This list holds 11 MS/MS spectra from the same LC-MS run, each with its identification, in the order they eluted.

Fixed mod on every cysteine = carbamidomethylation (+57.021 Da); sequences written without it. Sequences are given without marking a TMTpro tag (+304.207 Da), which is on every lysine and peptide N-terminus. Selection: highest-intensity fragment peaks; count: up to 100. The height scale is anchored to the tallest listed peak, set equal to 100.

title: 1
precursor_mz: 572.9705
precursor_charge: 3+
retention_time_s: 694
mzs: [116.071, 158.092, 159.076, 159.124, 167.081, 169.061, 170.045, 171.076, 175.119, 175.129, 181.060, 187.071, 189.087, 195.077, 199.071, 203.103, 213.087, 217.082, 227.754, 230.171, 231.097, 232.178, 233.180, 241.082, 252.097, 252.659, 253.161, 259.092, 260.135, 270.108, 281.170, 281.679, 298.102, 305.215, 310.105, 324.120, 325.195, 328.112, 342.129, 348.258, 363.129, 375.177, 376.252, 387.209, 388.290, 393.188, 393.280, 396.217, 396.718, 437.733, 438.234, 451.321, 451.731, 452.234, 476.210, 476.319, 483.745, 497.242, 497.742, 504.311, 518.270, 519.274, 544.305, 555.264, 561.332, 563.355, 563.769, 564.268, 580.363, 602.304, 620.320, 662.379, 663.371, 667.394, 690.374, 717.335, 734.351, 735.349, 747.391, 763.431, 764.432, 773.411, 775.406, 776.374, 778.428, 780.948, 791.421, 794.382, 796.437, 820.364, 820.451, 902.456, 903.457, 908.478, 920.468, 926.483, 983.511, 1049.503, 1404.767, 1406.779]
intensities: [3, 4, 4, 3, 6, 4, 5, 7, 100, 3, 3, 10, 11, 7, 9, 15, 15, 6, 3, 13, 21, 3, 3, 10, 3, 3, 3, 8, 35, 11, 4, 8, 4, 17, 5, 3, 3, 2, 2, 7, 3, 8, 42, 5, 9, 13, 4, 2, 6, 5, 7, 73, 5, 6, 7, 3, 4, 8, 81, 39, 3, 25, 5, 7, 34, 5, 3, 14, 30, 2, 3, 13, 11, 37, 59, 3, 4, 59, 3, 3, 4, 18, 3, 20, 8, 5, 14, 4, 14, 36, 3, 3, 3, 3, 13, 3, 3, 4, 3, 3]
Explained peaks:
| m/z | ion |
|---|---|
| 451.321 | y1 +K |
| 580.363 | y2 +E |
| 667.394 | y3 +S |
| 796.437 | y4 +E |
| 376.252 | b1 +A |
| 504.311 | b2 +Q |
| 561.332 | b3 +G |
| 690.374 | b4 +E |
| 791.421 | b5 +T |
| 920.468 | b6 +E |
| 1049.503 | b7 +E |
| 281.679 | y2-H2O²⁺ |
| 325.195 | y3-H2O²⁺ |
| 778.428 | y4-H2O |
| 544.305 | b3-NH3 |
| 773.411 | b5-H2O |
| 902.456 | b6-H2O |
| 348.258 | a1 |
| 476.319 | a2 |
| 662.379 | a4 |
| 763.431 | a5 |
| 305.215 | tag ion |
| 764.432 | a5 iso1 |
| 903.457 | b6-H2O iso1 |
Proposed sequence: AQGETEESEK via the M+1 peak 99%
Mods: only the fixed ones; Calculated mass: 1714.8871 Da; Intensity explained: 37%; Protein's organism: Homo sapiens

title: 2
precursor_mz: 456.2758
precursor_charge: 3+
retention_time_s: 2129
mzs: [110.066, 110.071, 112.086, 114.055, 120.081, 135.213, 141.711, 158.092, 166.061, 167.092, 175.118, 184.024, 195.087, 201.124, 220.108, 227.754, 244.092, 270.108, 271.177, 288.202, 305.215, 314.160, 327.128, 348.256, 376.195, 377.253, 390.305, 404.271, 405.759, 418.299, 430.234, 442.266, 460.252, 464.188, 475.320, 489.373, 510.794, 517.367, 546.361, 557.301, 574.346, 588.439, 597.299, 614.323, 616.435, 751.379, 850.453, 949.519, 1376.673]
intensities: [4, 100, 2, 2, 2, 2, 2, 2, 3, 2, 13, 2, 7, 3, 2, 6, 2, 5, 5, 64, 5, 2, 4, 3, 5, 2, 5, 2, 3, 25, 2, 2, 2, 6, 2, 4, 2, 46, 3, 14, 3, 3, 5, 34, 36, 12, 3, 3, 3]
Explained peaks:
| m/z | ion |
|---|---|
| 175.118 | y1 +R |
| 288.202 | y2 +L |
| 460.252 | y4 +GD |
| 557.301 | y5 +P |
| 614.323 | y6 +G |
| 751.379 | y7 +H |
| 376.195 | y7²⁺ |
| 850.453 | y8 +V |
| 949.519 | y9 +V |
| 418.299 | b1 +L |
| 517.367 | b2 +V |
| 616.435 | b3 +V |
| 377.253 | b4²⁺ +H |
| 405.759 | b5²⁺ +G |
| 158.092 | y1-NH3 |
| 271.177 | y2-NH3 |
| 597.299 | y6-NH3 |
| 390.305 | a1 |
| 489.373 | a2 |
| 588.439 | a3 |
| 167.092 | internal HG-CO |
| 195.087 | internal HG |
| 270.108 | internal PGD |
| 327.128 | internal GPGD |
| 110.071 | immonium H |
| 112.086 | immonium R-NH3 |
| 305.215 | tag ion |
Proposed sequence: LVVHGPGDLR 99%
Mods: only the fixed ones; Calculated mass: 1365.8053 Da; Error: +0.2 ppm; Intensity explained: 88%; Protein's organism: Homo sapiens; Peptide ends: one end was not made by the enzyme

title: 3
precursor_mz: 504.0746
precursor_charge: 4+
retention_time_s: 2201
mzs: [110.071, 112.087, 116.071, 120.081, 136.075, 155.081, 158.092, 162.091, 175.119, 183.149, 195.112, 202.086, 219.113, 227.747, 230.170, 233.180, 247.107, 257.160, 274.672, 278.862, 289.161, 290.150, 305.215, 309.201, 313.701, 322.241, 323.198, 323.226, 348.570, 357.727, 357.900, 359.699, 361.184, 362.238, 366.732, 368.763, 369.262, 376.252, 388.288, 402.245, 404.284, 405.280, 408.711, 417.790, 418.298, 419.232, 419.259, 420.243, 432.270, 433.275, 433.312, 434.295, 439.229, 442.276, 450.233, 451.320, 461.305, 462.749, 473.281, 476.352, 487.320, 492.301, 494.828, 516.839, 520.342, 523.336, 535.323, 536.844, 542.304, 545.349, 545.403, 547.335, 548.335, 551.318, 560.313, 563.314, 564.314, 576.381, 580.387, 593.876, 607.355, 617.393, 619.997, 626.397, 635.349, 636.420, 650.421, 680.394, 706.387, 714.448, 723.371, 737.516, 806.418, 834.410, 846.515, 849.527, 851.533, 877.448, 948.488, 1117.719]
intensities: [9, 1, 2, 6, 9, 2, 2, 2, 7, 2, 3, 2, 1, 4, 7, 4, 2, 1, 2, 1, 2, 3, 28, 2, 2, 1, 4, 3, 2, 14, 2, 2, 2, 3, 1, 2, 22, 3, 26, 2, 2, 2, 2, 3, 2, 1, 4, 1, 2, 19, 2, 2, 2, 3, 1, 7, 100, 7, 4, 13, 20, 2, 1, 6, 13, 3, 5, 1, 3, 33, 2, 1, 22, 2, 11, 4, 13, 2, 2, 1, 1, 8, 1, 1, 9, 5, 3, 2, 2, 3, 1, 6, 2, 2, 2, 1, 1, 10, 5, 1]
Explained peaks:
| m/z | ion |
|---|---|
| 451.320 | y1 +K |
| 520.342 | y2 +S[-18.0106] |
| 617.393 | y3 +P |
| 309.201 | y3²⁺ |
| 714.448 | y4 +P |
| 357.727 | y4²⁺ |
| 737.516 | b1 +K |
| 369.262 | b1²⁺ |
| 417.790 | b2²⁺ +P |
| 516.839 | b4²⁺ +PT |
| 545.349 | b5²⁺ +G |
| 593.876 | b6²⁺ +P |
| 650.421 | b7²⁺ +L |
| 433.312 | y1-H2O |
| 434.295 | y1-NH3 |
| 450.233 | internal PPTGP |
| 305.215 | tag ion |
Proposed sequence: KPPTGPLPPS[-18.0106]K 90%
Mods: dehydration on S10; Calculated mass: 2012.2604 Da; Error: +4.4 ppm; Intensity explained: 26%; Protein's organism: Homo sapiens

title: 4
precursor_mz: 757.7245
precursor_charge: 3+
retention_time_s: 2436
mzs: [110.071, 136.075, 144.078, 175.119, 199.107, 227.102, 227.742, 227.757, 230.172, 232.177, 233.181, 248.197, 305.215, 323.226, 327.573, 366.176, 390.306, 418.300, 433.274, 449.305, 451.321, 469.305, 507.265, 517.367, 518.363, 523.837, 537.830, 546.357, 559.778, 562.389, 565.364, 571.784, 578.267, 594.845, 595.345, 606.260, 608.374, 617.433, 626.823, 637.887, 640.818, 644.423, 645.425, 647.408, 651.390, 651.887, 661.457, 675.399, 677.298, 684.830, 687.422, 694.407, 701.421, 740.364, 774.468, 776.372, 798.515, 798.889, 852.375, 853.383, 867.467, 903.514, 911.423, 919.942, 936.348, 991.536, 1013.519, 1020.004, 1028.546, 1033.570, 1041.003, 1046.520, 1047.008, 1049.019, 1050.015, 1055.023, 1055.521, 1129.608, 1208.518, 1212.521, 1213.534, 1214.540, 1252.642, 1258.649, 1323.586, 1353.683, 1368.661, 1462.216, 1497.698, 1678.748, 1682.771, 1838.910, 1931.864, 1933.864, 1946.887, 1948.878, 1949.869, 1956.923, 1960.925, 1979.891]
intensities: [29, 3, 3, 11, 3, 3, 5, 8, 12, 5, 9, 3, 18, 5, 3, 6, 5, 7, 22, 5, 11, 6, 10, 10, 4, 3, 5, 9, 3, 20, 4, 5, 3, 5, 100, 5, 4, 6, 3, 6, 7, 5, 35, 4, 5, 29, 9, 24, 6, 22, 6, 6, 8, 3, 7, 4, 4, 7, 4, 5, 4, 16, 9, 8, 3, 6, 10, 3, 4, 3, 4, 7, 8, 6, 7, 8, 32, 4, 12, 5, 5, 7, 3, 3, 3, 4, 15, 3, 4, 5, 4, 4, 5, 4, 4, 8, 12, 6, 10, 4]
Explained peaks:
| m/z | ion |
|---|---|
| 451.321 | y1 +K |
| 565.364 | y2 +N |
| 694.407 | y3 +E |
| 1013.519 | y6 +PE[+21.9819]A |
| 507.265 | y6²⁺ |
| 571.784 | y7²⁺ +E |
| 1368.661 | y9 +PE |
| 684.830 | y9²⁺ |
| 1497.698 | y10 +E |
| 798.889 | y11²⁺ +V |
| 1838.910 | y13 +LE |
| 433.274 | b1 +Q |
| 546.357 | b2 +L |
| 675.399 | b3 +E |
| 774.468 | b4 +V |
| 903.514 | b5 +E |
| 1129.608 | b7 +PE |
| 1258.649 | b8 +E |
| 518.363 | a2 |
| 647.408 | a3 |
| 305.215 | tag ion |
Proposed sequence: QLEVEPEEPEAENK and a sodium ion in place of a proton (+21.982 Da), position not fixed by the fragments 90%
Protein's organism: Homo sapiens

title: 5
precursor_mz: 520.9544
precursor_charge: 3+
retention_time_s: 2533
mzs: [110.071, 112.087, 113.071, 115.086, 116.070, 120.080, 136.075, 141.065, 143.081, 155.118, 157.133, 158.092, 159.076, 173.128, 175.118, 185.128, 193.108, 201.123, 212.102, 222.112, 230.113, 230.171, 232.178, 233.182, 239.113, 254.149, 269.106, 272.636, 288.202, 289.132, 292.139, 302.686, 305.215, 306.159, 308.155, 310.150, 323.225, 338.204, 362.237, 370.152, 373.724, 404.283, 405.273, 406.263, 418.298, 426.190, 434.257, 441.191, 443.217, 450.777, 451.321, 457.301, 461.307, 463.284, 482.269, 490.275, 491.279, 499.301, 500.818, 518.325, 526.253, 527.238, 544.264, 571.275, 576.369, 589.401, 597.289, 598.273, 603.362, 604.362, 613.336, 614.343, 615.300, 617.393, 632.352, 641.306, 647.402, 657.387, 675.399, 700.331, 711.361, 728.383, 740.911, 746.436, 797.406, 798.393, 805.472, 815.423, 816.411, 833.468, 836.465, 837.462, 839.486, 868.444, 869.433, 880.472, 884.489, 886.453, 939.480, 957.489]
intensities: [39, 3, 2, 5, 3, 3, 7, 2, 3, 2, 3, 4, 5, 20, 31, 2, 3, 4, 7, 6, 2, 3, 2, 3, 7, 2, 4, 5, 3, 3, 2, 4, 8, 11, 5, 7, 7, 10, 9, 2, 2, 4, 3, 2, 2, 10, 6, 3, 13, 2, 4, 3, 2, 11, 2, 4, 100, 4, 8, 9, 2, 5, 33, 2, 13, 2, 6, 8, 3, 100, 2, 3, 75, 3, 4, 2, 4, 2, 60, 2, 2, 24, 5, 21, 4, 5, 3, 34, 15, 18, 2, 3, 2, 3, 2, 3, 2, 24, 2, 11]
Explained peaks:
| m/z | ion |
|---|---|
| 175.118 | y1 +R |
| 306.159 | y2 +M |
| 443.217 | y3 +H |
| 222.112 | y3²⁺ |
| 544.264 | y4 +T |
| 272.636 | y4²⁺ |
| 615.300 | y5 +A |
| 308.155 | y5²⁺ |
| 728.383 | y6 +I |
| 815.423 | y7 +S |
| 886.453 | y8 +A |
| 957.489 | y9 +A |
| 362.237 | b1 +G |
| 491.279 | b2 +E |
| 604.362 | b3 +I |
| 675.399 | b4 +A |
| 746.436 | b5 +A |
| 833.468 | b6 +S |
| 158.092 | y1-NH3 |
| 289.132 | y2-NH3 |
| 426.190 | y3-NH3 |
| 526.253 | y4-H2O |
| 527.238 | y4-NH3 |
| 597.289 | y5-H2O |
| 598.273 | y5-NH3 |
| 711.361 | y6-NH3 |
| 797.406 | y7-H2O |
| 798.393 | y7-NH3 |
| 868.444 | y8-H2O |
| 869.433 | y8-NH3 |
| 939.480 | y9-H2O |
| 657.387 | b4-H2O |
| 463.284 | a2 |
| 576.369 | a3 |
| 647.402 | a4 |
| 805.472 | a6 |
| 115.086 | internal AA-CO |
| 141.065 | internal AS-H2O |
| 143.081 | internal AA |
| 157.133 | internal IA-CO |
| 159.076 | internal AS |
| 173.128 | internal SI-CO |
| 185.128 | internal IA |
| 201.123 | internal SI |
| 212.102 | internal AAS-H2O |
| 230.113 | internal AAS |
| 239.113 | internal TH |
| 269.106 | internal HM |
| 292.139 | internal ATH-H2O |
| 310.150 | internal ATH |
| 370.152 | internal THM |
| 441.191 | internal ATHM |
| 110.071 | immonium H |
| 112.087 | immonium R-NH3 |
| 305.215 | tag ion |
Proposed sequence: GEIAASIATHMR 99%
Mods: only the fixed ones; Calculated mass: 1559.8415 Da; Error: -0.1 ppm; Intensity explained: 83%; Protein's organism: Homo sapiens

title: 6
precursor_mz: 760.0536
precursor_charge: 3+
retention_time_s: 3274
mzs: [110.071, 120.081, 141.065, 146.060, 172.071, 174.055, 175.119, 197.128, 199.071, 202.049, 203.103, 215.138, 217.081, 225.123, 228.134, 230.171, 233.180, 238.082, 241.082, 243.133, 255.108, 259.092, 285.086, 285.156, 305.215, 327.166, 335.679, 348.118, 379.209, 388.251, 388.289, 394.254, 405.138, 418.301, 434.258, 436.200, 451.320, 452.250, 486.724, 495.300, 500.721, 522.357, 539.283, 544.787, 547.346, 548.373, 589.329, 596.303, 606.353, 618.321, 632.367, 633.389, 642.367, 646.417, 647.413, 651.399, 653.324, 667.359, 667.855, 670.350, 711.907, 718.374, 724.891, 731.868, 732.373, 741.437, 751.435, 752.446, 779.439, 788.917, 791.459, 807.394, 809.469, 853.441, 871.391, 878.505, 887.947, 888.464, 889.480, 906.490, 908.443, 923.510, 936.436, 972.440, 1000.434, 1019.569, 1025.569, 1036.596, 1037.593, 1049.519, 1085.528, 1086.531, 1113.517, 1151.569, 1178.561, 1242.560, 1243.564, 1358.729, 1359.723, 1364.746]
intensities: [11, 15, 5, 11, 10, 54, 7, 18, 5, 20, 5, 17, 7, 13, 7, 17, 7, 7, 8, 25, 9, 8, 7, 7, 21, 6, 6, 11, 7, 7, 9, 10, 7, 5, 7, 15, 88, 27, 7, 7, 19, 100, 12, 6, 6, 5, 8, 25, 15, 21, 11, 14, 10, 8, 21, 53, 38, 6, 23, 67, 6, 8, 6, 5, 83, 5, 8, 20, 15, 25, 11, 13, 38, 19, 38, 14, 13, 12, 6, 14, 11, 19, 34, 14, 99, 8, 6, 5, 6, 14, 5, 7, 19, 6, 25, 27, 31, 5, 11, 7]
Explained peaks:
| m/z | ion |
|---|---|
| 451.320 | y1 +K |
| 522.357 | y2 +A |
| 651.399 | y3 +E |
| 752.446 | y4 +T |
| 809.469 | y5 +G |
| 923.510 | y6 +N |
| 1036.596 | y7 +L |
| 452.250 | b1 +M[+15.9949] |
| 539.283 | b2 +S |
| 596.303 | b3 +G |
| 653.324 | b4 +G |
| 871.391 | b5 +W[+31.9898] |
| 1000.434 | b6 +E |
| 1113.517 | b7 +L |
| 1242.560 | b8 +E |
| 633.389 | y3-H2O |
| 791.459 | y5-H2O |
| 906.490 | y6-NH3 |
| 1019.569 | y7-NH3 |
| 589.329 | b4-CH4SO |
| 807.394 | b5-CH4SO |
| 936.436 | b6-CH4SO |
| 1049.519 | b7-CH4SO |
| 1178.561 | b8-CH4SO |
| 972.440 | a6 |
| 1085.528 | a7 |
| 285.156 | internal LNG |
| 405.138 | internal GW[+31.9898]E |
| 305.215 | tag ion |
| 1037.593 | y7 iso1 |
| 1243.564 | b8 iso1 |
Proposed sequence: M[+15.9949]SGGW[+31.9898]ELELNGTEAK 90%
Mods: oxidation on M1 and dioxidation on W5; Calculated mass: 2277.1444 Da; Error: -2.4 ppm; Intensity explained: 49%; Protein's organism: Homo sapiens

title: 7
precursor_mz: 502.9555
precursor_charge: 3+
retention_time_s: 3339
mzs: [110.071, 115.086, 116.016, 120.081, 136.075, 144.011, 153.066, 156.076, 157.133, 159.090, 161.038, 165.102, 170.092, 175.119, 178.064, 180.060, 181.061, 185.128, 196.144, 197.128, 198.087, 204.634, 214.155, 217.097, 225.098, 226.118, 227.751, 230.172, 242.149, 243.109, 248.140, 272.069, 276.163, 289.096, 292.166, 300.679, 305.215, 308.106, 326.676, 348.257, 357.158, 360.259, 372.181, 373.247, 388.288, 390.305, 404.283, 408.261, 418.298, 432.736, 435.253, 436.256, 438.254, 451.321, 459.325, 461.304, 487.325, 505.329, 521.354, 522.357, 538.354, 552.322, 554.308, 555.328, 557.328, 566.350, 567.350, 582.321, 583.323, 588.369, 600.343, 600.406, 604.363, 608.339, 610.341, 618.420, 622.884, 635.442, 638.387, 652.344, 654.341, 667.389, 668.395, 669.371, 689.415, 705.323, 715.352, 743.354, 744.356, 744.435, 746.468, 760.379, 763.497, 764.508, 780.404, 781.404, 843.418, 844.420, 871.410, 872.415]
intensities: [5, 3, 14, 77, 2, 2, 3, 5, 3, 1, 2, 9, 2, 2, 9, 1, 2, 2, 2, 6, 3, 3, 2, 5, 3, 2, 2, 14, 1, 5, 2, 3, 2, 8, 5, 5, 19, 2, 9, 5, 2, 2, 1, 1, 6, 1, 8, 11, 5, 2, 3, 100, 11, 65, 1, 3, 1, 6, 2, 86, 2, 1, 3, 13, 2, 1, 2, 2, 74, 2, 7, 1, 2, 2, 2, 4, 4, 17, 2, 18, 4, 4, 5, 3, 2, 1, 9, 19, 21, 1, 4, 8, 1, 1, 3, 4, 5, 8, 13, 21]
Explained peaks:
| m/z | ion |
|---|---|
| 451.321 | y1 +K |
| 522.357 | y2 +A |
| 635.442 | y3 +L |
| 763.497 | y4 +Q |
| 436.256 | b1 +M |
| 583.323 | b2 +F |
| 743.354 | b3 +C |
| 871.410 | b4 +Q |
| 505.329 | y2-NH3 |
| 618.420 | y3-NH3 |
| 746.468 | y4-NH3 |
| 408.261 | a1 |
| 555.328 | a2 |
| 715.352 | a3 |
| 843.418 | a4 |
| 157.133 | internal LA-CO |
| 185.128 | internal LA |
| 214.155 | internal QL-CO |
| 242.149 | internal QL |
| 289.096 | internal CQ |
| 308.106 | internal FC |
| 120.081 | immonium F |
| 305.215 | tag ion |
| 744.356 | b3 iso1 |
| 844.420 | a4 iso1 |
| 872.415 | b4 iso1 |
Proposed sequence: MFCQLAK via the M+1 peak 99%
Mods: only the fixed ones; Calculated mass: 1504.8391 Da; Intensity explained: 68%; Protein's organism: Homo sapiens

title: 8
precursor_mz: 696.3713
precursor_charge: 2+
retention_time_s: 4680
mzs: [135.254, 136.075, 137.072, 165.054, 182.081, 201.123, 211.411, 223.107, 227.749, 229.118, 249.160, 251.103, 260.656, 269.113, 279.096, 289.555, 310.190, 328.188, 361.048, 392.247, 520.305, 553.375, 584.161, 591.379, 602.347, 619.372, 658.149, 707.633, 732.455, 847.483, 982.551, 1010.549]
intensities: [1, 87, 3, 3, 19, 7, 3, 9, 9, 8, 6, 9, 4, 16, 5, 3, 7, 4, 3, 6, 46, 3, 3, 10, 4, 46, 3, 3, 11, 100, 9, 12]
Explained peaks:
| m/z | ion |
|---|---|
| 182.081 | y1 +Y |
| 269.113 | y2 +S |
| 392.247 | b1 +S |
| 520.305 | b2 +Q |
| 619.372 | b3 +V |
| 732.455 | b4 +L |
| 847.483 | b5 +D |
| 1010.549 | b6 +Y |
| 251.103 | y2-H2O |
| 602.347 | b3-NH3 |
| 591.379 | a3 |
| 982.551 | a6 |
| 201.123 | internal LS |
| 229.118 | internal LD |
| 279.096 | internal DY |
| 328.188 | internal VLD |
| 136.075 | immonium Y |
Proposed sequence: SQVLDYLSY 99%
Mods: only the fixed ones; Calculated mass: 1390.7305 Da; Error: -1.8 ppm; Intensity explained: 87%; Protein's organism: Homo sapiens; Peptide ends: one end was not made by the enzyme

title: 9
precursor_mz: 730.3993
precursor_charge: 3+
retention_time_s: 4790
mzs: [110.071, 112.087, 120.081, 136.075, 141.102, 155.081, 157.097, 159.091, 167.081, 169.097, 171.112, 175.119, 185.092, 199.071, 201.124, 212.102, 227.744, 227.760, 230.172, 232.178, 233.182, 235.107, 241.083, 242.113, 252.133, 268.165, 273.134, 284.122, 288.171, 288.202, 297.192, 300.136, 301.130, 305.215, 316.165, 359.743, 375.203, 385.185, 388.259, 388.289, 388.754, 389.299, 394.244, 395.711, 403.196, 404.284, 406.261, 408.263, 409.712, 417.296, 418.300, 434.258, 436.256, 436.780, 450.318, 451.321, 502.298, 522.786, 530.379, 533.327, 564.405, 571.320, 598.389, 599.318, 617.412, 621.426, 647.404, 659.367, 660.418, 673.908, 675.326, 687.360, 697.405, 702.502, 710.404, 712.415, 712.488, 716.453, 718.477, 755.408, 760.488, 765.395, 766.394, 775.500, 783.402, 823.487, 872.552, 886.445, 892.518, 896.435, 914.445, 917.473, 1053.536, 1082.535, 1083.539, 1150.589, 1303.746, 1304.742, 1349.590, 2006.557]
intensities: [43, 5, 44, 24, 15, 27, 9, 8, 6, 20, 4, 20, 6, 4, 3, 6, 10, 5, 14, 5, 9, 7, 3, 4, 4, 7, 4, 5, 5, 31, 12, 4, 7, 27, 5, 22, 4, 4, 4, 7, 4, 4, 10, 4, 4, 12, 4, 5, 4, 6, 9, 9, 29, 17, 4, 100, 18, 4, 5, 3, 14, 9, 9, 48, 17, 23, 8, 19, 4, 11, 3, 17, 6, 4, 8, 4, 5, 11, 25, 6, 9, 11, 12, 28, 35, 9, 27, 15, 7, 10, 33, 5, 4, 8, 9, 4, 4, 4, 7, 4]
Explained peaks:
| m/z | ion |
|---|---|
| 451.321 | y1 +K |
| 564.405 | y2 +I |
| 621.426 | y3 +G |
| 718.477 | y4 +P |
| 359.743 | y4²⁺ |
| 775.500 | y5 +G |
| 872.552 | y6 +P |
| 436.780 | y6²⁺ |
| 436.256 | b1 +M |
| 599.318 | b2 +Y |
| 783.402 | b4 +PS |
| 914.445 | b5 +M |
| 1082.535 | b7 +PA |
| 765.395 | b4-H2O |
| 896.435 | b5-H2O |
| 408.263 | a1 |
| 571.320 | a2 |
| 755.408 | a4 |
| 886.445 | a5 |
| 141.102 | internal PA-CO |
| 155.081 | internal PG |
| 157.097 | internal PS-CO |
| 167.081 | internal PS-H2O |
| 169.097 | internal PA |
| 171.112 | internal GI |
| 185.092 | internal PS |
| 212.102 | internal GPG |
| 235.107 | internal FS |
| 242.113 | internal SPG |
| 252.133 | internal PGP |
| 268.165 | internal PGI |
| 300.136 | internal MPA |
| 316.165 | internal PAF |
| 403.196 | internal PAFS |
| 120.081 | immonium F |
| 136.075 | immonium Y |
| 305.215 | tag ion |
| 766.394 | b4-H2O iso1 |
| 1083.539 | b7 iso1 |
Proposed sequence: MYPSMPAFSPGPGIK via the M+1 peak 99%
Mods: only the fixed ones; Calculated mass: 2187.1717 Da; Intensity explained: 59%; Protein's organism: Homo sapiens

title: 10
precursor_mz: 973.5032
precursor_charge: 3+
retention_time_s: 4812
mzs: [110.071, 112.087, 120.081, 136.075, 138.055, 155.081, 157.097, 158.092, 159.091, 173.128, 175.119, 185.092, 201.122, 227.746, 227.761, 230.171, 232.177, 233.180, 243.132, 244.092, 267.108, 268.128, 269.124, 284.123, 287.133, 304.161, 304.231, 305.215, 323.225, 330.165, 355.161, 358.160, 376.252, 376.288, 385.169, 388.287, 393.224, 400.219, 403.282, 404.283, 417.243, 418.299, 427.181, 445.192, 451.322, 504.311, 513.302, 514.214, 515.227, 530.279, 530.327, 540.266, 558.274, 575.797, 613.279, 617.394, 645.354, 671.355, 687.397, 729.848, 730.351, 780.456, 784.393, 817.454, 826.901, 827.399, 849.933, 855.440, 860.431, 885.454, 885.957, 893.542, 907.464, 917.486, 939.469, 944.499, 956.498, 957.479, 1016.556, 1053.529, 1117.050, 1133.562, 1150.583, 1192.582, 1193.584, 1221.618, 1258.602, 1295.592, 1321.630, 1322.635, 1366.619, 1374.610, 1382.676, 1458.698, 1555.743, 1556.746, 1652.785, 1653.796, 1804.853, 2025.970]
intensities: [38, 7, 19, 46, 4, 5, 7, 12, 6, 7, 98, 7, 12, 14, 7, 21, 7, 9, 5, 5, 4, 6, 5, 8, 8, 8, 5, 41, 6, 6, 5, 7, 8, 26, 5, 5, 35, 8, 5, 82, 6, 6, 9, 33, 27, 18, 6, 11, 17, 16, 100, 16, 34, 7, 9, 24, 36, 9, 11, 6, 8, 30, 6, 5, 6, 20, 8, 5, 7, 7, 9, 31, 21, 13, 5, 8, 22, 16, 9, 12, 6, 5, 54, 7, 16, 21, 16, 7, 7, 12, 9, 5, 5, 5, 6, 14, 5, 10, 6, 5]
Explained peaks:
| m/z | ion |
|---|---|
| 175.119 | y1 +R |
| 907.464 | y8 |
| 1192.582 | y11 +GLD |
| 1321.630 | y12 +E |
| 1458.698 | y13 +H |
| 729.848 | y13²⁺ |
| 1555.743 | y14 +P |
| 1652.785 | y15 +P |
| 826.901 | y15²⁺ |
| 376.252 | b1 +A |
| 504.311 | b2 +Q |
| 617.394 | b3 +L |
| 780.456 | b4 +Y |
| 893.542 | b5 +L |
| 158.092 | y1-NH3 |
| 330.165 | internal ELS |
| 110.071 | immonium H |
| 112.087 | immonium R-NH3 |
| 120.081 | immonium F |
| 136.075 | immonium Y |
| 305.215 | tag ion |
| 730.351 | y13²⁺ iso1 |
| 827.399 | y15²⁺ iso1 |
| 1193.584 | y11 iso1 |
| 1322.635 | y12 iso1 |
| 1556.746 | y14 iso1 |
| 1653.796 | y15 iso1 |
Proposed sequence: AQLYLPSTSPPHEGLDGFAQELSR via the M+1 peak 99%
Mods: only the fixed ones; Calculated mass: 2916.4942 Da; Intensity explained: 35%; Protein's organism: Homo sapiens

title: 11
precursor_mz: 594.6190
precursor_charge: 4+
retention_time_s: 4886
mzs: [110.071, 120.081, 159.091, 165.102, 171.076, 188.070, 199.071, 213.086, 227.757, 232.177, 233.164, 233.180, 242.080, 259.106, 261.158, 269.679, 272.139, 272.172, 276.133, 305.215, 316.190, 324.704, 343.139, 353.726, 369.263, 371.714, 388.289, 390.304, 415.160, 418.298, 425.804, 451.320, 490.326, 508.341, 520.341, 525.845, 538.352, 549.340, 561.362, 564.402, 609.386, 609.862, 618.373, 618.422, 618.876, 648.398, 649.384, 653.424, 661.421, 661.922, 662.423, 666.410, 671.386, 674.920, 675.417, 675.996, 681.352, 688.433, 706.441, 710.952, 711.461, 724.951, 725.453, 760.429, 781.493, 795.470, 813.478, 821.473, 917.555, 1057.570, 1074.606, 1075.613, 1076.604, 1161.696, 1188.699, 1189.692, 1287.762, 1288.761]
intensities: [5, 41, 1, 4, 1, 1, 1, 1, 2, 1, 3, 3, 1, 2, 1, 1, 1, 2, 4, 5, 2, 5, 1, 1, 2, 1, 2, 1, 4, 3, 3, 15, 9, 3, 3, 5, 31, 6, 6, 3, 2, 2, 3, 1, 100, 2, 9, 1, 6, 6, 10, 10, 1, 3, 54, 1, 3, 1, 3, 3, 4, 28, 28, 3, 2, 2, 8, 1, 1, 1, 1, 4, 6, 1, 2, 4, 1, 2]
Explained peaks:
| m/z | ion |
|---|---|
| 451.320 | y1 +K |
| 538.352 | y2 +S |
| 269.679 | y2²⁺ |
| 666.410 | y3 +Q |
| 813.478 | y4 +F |
| 369.263 | b1²⁺ +K |
| 425.804 | b2²⁺ +L |
| 490.326 | b3²⁺ +E |
| 525.845 | b4²⁺ +A |
| 561.362 | b5²⁺ +A |
| 618.876 | b6²⁺ +D |
| 675.417 | b7²⁺ +L |
| 724.951 | b8²⁺ +V |
| 781.493 | b9²⁺ +I |
| 520.341 | y2-H2O |
| 648.398 | y3-H2O |
| 649.384 | y3-NH3 |
| 324.704 | y3-H2O²⁺ |
| 795.470 | y4-H2O |
| 618.373 | y8-H2O²⁺ |
| 233.164 | internal IF-CO |
| 261.158 | internal IF |
| 276.133 | internal FQ |
| 120.081 | immonium F |
| 305.215 | tag ion |
| 725.453 | b8²⁺ iso1 |
Proposed sequence: KLEAADLVIFQSK via the M+1 peak 99%
Mods: only the fixed ones; Calculated mass: 2373.4453 Da; Intensity explained: 74%; Protein's organism: Homo sapiens

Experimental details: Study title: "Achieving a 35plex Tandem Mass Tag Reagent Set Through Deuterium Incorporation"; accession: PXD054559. Species sampled: Homo sapiens. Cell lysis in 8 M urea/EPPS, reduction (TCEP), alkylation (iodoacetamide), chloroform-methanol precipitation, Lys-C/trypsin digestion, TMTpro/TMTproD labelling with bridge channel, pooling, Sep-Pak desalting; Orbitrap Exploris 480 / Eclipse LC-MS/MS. Recorded for this sample: material: cells. The digest was prepared with trypsin. MS/MS fragmentation: HCD.